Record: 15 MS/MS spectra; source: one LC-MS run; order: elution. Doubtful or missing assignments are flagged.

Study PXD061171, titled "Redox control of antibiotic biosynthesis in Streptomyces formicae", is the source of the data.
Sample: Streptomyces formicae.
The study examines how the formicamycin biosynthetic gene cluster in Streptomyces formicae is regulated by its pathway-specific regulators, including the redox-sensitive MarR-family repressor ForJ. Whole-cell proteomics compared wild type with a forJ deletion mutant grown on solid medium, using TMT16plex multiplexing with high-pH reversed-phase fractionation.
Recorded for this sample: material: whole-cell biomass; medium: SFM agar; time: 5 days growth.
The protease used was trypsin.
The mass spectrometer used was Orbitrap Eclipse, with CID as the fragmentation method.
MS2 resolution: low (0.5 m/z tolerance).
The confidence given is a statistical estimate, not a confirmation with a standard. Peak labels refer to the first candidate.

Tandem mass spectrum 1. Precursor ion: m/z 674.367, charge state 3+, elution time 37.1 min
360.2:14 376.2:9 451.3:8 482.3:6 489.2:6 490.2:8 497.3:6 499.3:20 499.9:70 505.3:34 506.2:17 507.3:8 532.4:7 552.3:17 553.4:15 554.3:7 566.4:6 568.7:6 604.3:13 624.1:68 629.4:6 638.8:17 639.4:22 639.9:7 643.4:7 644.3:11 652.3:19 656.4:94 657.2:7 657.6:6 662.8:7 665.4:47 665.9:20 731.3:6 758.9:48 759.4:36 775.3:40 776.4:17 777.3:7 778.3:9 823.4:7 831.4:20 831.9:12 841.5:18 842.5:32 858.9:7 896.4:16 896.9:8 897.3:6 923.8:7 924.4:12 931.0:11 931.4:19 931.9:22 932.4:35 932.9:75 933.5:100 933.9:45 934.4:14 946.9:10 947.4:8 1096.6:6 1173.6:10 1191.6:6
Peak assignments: 360.2 = y3, 376.2 = b1, 489.2 = y4, 505.3 = b2, 566.4 = b5 2+, 624.1 = b6 2+, 731.3 = b9 2+, 758.9 = y12 2+, 775.3 = y8, 776.4 = y8 isotope, 823.4 = y13 2+, 831.4 = b11 2+, 924.4 = b13 2+
Shortlist:
- [TMTpro]-AEPPK[TMTpro]DSGAAEGQR, probability 90%
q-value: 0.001; Protein match: Putative fatty acid-CoA ligase (KY5_6124c, A0A291QHR3)

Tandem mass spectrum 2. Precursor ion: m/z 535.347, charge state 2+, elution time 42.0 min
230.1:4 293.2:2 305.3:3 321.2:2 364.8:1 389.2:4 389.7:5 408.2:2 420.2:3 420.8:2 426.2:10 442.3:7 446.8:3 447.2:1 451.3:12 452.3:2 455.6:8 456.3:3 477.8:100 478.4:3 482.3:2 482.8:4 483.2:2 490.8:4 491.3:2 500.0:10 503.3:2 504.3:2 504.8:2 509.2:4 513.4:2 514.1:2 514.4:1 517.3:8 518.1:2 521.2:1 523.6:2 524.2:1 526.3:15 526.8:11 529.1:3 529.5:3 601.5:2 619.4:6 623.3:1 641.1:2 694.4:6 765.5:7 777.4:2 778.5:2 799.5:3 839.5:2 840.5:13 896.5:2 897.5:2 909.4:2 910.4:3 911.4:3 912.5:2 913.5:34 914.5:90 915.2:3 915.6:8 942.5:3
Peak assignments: none made
Shortlist: no peptide assigned

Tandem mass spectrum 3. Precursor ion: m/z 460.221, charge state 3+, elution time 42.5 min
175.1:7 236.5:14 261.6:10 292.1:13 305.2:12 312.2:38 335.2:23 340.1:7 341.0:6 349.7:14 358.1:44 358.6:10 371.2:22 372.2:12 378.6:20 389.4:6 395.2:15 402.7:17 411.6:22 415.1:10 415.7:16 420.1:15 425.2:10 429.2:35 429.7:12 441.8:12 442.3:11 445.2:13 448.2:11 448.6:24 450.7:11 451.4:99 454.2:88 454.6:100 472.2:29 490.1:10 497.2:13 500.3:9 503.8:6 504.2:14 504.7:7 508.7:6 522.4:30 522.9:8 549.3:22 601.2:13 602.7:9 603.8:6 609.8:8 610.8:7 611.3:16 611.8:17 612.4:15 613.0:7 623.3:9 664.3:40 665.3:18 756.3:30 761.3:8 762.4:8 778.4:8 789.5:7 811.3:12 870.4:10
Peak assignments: none made
Shortlist: no confident match

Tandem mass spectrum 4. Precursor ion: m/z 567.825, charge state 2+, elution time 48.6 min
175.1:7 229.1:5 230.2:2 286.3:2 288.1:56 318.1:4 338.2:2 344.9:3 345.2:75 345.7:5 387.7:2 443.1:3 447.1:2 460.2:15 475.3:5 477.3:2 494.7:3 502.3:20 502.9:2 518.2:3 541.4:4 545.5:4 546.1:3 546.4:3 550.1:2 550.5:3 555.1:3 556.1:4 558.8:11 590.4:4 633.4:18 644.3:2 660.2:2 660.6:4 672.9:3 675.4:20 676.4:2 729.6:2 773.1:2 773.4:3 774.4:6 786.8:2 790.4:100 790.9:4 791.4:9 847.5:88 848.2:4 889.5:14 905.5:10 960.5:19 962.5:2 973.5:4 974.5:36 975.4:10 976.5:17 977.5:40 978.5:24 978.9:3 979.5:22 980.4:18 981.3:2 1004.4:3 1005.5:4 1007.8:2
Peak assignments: 175.1 = y1, 288.1 = y2, 502.3 = y4, 518.2 = b3, 558.8 = parent-H2O 2+, 633.4 = b4, 847.5 = b6, 960.5 = b7
Shortlist:
- [TMTpro]-AAADVDLR, probability 40%
- another sequence or form, probability 60%

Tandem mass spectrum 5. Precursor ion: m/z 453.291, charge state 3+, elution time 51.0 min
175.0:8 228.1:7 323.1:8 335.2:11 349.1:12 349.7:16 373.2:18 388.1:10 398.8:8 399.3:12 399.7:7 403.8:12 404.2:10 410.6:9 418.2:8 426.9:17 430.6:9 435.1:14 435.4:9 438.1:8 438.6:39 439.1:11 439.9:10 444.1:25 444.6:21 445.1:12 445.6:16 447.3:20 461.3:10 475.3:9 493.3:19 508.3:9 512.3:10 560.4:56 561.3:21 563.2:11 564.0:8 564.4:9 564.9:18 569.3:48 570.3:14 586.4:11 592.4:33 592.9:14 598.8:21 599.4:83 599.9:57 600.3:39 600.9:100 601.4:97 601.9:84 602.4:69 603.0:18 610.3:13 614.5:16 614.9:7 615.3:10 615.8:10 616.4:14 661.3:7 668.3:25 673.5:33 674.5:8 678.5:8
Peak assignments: 175.0 = y1, 373.2 = y3, 461.3 = b2, 493.3 = b7 2+, 560.4 = b3, 561.3 = b3 isotope, 586.4 = y5, 592.4 = b9 2+, 673.5 = b4, 674.5 = b4 isotope
Shortlist:
- [TMTpro]-GVVIVGRPTR, probability 70%
- another sequence or form, probability 30%

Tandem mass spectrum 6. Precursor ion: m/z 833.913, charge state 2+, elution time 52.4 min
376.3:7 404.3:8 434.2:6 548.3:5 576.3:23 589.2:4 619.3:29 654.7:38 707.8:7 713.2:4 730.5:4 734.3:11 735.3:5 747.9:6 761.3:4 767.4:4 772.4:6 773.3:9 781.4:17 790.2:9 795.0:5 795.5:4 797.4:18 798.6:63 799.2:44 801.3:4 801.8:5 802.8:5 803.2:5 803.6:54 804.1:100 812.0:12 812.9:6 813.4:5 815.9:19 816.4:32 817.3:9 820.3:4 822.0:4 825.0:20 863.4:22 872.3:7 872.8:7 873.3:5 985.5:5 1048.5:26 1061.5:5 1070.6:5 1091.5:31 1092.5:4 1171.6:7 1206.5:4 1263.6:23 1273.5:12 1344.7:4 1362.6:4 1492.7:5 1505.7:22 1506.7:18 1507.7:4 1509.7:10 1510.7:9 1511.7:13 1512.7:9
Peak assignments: none made
Shortlist: unknown

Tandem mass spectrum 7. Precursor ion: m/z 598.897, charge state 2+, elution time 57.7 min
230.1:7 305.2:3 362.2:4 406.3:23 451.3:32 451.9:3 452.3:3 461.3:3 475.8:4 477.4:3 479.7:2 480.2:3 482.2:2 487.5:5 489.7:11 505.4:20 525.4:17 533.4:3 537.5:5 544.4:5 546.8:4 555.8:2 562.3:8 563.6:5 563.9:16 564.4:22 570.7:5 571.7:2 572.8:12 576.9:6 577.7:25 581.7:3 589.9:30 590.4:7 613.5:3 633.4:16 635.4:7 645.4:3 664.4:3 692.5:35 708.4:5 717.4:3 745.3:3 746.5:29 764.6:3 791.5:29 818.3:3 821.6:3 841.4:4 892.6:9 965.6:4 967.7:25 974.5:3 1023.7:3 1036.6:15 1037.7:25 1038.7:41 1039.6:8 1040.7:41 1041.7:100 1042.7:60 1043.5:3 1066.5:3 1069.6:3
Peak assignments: none made
Shortlist: none found

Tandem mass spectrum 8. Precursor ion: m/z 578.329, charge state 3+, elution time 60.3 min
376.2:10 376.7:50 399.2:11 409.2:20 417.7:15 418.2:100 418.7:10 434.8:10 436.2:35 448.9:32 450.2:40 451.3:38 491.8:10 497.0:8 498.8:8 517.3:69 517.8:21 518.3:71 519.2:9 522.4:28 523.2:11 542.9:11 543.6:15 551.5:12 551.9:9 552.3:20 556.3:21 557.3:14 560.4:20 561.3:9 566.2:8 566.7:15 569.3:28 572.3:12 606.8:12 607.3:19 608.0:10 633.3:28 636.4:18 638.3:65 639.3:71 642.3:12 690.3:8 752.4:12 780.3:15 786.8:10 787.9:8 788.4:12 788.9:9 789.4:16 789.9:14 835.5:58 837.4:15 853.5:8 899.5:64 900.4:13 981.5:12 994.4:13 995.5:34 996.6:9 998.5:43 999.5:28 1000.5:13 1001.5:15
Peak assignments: none made
Shortlist: unidentified

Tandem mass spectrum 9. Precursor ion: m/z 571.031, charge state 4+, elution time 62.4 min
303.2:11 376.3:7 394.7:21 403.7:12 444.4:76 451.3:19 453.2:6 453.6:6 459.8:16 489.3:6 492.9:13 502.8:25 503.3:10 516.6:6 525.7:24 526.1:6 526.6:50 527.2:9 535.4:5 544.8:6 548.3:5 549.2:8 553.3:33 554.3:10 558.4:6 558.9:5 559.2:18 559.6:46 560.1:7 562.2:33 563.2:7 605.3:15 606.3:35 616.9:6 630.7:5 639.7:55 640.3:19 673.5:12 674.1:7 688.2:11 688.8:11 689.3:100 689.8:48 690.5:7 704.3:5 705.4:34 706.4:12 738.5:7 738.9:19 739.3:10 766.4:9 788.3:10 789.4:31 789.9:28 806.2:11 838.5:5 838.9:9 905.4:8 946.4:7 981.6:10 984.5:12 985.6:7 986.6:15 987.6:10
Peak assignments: none made
Shortlist: none found

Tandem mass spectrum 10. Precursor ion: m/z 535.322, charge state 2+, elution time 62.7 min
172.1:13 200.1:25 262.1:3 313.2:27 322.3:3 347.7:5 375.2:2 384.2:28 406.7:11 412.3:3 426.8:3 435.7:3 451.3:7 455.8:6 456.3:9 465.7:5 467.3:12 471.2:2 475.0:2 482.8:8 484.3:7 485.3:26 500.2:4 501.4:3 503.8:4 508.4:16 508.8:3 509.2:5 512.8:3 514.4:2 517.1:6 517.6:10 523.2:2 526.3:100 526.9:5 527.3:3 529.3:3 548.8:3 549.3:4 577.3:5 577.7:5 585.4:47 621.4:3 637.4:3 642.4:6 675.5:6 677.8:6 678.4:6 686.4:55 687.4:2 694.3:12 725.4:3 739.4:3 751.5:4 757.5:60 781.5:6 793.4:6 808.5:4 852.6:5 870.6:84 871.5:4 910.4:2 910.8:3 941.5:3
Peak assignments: none made
Shortlist: no peptide assigned

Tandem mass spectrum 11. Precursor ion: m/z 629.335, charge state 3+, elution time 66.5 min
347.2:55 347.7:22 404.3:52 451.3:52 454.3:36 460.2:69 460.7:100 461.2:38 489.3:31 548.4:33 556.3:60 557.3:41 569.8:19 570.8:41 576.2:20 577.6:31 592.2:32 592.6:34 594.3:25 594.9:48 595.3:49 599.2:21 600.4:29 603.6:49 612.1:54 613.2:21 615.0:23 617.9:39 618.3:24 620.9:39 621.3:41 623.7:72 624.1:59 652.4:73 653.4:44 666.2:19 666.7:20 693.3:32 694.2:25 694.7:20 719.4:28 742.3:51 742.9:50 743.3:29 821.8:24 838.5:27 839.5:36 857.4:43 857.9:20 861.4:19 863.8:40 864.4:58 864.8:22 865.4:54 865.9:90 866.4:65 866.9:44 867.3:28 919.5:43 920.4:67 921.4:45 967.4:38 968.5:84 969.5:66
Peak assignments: 347.2 = y6 2+, 460.2 = y8 2+, 489.3 = b2, 556.3 = y5, 617.9 = y10 2+, 623.7 = parent-H2O 3+, 652.4 = b3, 666.2 = b8 2+, 693.3 = y6, 694.7 = b9 2+, 742.9 = b10 2+, 838.5 = b4, 919.5 = y8
Shortlist:
- [TMTpro]-LAYWEPEHGPVQR, probability 85%
- another sequence or form, probability 15%
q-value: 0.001; Protein match: Phytanoyl-CoA dioxygenase (KY5_6720, A0A291QJJ7)

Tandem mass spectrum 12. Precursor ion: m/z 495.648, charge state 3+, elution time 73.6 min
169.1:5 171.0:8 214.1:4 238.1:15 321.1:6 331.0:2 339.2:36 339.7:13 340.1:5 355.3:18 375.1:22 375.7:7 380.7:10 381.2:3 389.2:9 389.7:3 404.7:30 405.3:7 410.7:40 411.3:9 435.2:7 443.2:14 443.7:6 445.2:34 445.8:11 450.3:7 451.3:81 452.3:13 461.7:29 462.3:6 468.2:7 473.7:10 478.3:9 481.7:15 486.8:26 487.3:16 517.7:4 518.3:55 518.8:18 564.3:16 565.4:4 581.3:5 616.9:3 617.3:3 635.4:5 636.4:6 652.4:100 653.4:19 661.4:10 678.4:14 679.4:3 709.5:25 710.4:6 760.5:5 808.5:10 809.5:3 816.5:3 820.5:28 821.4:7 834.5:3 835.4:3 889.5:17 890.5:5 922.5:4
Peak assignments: 339.2 = y3 2+, 355.3 = b5 2+, 389.2 = y4 2+, 404.7 = b6 2+, 445.2 = y5 2+, 451.3 = y1, 452.3 = y1 isotope, 461.7 = b7 2+, 518.3 = b8 2+, 564.3 = y2, 565.4 = y2 isotope, 709.5 = b5, 710.4 = b5 isotope, 808.5 = b6, 809.5 = b6 isotope, 889.5 = y5, 890.5 = y5 isotope
Shortlist:
- [Acetyl]-M[Oxidation]IRHLVLLK[TMTpro], probability 40%
- another sequence or form, probability 60%

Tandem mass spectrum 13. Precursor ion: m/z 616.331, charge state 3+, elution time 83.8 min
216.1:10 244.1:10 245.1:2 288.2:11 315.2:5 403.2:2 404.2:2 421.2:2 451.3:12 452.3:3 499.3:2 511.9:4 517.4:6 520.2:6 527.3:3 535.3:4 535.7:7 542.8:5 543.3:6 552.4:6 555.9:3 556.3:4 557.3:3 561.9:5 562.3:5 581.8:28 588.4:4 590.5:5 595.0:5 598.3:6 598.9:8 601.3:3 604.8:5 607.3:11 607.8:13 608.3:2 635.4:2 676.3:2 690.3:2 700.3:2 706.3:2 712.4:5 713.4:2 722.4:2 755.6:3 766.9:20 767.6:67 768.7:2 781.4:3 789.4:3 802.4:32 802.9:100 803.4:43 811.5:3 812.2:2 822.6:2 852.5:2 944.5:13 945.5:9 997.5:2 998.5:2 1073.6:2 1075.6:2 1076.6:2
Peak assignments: none made
Shortlist: unknown

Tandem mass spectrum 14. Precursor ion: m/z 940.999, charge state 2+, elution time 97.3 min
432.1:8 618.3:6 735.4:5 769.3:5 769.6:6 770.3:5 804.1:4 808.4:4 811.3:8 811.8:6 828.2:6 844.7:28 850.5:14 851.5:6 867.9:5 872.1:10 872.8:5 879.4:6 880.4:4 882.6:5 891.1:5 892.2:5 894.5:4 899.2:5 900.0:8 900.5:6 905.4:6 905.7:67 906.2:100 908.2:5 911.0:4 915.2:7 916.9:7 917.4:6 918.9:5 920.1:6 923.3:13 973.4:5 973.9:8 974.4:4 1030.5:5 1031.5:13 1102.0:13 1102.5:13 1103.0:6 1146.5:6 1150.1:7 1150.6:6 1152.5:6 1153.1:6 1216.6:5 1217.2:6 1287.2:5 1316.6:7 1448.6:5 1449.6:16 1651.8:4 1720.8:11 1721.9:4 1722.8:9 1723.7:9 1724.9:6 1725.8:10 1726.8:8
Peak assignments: none made
Shortlist: no reliable match

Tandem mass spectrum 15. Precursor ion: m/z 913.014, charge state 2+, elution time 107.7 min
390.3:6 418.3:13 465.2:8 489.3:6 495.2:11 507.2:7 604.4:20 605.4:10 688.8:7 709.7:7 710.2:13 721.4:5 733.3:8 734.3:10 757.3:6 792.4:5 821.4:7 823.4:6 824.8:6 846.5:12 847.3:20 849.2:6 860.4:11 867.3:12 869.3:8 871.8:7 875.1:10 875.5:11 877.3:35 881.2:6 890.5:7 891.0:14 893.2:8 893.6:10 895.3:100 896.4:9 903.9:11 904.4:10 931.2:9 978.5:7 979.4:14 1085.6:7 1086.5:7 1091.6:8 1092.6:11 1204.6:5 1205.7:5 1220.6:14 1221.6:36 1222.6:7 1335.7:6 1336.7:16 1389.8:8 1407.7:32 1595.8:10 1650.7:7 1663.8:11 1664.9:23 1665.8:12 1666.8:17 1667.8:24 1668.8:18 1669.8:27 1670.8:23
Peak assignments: 390.3 = a1, 418.3 = b1, 489.3 = b2, 604.4 = b3, 605.4 = b3 isotope, 721.4 = y6, 733.3 = b4, 846.5 = b5, 890.5 = y8-NH3, 904.4 = parent-NH3 2+, 978.5 = y9, 1085.6 = b8-H2O, 1091.6 = y10, 1204.6 = b9, 1220.6 = y11, 1335.7 = y12, 1389.8 = y13-NH3
Shortlist:
- [TMTpro]-LADELASVTALFNR at M+1, probability 90%